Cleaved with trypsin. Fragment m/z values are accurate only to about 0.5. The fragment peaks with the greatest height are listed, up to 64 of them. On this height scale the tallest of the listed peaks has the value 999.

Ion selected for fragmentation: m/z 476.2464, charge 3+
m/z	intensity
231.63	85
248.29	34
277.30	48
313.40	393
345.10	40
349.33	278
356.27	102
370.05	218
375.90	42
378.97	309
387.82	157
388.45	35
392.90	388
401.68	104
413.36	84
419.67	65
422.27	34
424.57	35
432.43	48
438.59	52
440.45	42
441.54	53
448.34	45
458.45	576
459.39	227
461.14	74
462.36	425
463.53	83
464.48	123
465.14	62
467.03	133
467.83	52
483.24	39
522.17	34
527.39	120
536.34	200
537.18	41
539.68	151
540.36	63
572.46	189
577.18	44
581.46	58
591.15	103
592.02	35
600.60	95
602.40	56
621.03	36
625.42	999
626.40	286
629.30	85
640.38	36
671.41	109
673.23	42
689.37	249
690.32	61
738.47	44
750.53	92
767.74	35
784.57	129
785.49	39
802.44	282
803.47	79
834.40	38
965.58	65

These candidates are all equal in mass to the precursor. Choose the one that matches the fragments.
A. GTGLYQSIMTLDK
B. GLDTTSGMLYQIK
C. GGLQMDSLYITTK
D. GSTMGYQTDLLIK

C, that is, GGLQMDSLYITTK.

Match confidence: 99%
Interpreted peaks:
* 231.63 = y4++
* 248.29 = y2
* 313.40 = y5++
* 349.33 = y3
* 356.27 = b4
* 370.05 = y6++
* 392.90 = b8-H2O++
* 401.68 = b8++
* 413.36 = y7++
* 462.36 = y4
* 463.53 = y4 isotope
* 483.24 = b9++
* 527.39 = y9-H2O++
* 536.34 = y9++
* 539.68 = b10++
* 600.60 = y10++
* 602.40 = b6
* 625.42 = y5
* 626.40 = y5 isotope
* 689.37 = b7
* 690.32 = b7 isotope
* 738.47 = y6
* 802.44 = b8
* 803.47 = b8 isotope
* 965.58 = b9